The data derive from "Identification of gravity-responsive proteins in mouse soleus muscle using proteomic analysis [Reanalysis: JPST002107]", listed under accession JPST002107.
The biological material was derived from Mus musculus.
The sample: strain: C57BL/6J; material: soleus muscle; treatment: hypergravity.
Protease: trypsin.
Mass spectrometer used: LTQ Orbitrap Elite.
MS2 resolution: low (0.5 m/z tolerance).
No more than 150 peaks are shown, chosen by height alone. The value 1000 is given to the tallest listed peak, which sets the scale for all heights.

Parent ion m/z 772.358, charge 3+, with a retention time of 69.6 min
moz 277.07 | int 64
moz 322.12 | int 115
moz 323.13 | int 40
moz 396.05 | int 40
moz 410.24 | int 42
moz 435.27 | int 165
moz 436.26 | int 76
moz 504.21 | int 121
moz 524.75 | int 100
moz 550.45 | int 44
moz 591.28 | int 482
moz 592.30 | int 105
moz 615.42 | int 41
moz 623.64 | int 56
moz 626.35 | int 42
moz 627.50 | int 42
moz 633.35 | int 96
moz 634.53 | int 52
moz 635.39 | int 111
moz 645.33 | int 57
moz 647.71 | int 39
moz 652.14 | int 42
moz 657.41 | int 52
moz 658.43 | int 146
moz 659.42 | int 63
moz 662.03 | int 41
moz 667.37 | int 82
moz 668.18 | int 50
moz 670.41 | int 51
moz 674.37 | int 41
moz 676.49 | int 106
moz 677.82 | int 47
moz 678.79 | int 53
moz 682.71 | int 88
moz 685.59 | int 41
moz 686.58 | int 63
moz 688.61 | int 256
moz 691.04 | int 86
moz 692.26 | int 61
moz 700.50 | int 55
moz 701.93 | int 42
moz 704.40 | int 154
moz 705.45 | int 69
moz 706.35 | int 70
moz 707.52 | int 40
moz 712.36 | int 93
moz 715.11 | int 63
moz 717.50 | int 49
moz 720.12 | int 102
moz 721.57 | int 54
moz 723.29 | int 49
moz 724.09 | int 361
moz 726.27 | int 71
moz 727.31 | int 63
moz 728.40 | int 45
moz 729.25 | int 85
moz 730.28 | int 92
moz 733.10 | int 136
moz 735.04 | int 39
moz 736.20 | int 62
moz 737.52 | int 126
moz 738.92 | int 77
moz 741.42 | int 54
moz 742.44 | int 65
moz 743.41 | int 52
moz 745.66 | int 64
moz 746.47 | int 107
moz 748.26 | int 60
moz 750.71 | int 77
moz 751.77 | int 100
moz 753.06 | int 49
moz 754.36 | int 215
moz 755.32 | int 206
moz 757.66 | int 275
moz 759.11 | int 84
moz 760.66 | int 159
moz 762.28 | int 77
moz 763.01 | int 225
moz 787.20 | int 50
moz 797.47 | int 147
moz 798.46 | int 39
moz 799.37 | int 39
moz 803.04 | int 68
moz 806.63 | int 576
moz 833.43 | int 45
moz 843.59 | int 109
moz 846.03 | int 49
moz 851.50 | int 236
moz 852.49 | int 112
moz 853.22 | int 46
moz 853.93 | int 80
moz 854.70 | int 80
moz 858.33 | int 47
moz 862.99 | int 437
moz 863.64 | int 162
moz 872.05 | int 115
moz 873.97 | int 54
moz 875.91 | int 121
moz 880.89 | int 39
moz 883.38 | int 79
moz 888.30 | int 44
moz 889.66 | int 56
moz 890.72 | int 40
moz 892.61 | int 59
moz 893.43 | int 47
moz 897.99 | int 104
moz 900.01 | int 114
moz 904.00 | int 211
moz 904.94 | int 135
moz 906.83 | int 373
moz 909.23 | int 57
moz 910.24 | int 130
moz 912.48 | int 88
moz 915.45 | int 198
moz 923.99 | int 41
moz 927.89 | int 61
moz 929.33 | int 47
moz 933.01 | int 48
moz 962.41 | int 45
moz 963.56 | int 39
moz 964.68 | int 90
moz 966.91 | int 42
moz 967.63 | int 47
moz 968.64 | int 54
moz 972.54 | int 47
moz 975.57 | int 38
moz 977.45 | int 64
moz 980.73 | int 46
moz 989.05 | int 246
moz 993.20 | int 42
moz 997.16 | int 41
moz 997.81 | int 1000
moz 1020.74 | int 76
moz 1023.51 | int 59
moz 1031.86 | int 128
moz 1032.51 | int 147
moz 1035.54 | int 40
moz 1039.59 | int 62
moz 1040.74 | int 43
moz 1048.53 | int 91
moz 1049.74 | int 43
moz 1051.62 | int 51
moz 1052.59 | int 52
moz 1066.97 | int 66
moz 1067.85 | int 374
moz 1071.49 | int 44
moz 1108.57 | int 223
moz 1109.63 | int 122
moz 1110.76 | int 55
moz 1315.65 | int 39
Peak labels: {"504.21": "y4+", "591.28": "y5+", "704.40": "y6+", "851.50": "y7+", "964.68": "y8+", "1051.62": "y9+", "997.81": "y20++", "322.12": "b2+", "977.45": "b10+", "1048.53": "b11+", "524.75": "b11++", "676.49": "b14++", "733.10": "b15++", "806.63": "b16++", "862.99": "b17++", "906.83": "b18++", "1067.85": "b21++", "667.37": "b14-H2O++", "724.09": "b15-H2O++", "797.47": "b16-H2O++", "592.30": "y5+ 13C", "852.49": "y7+ 13C"}
Match: [Carbamidomethyl]-YTPSGQSGAAASESLFISNHAY (confidence 65%)
Observed mass: 2314.052 Da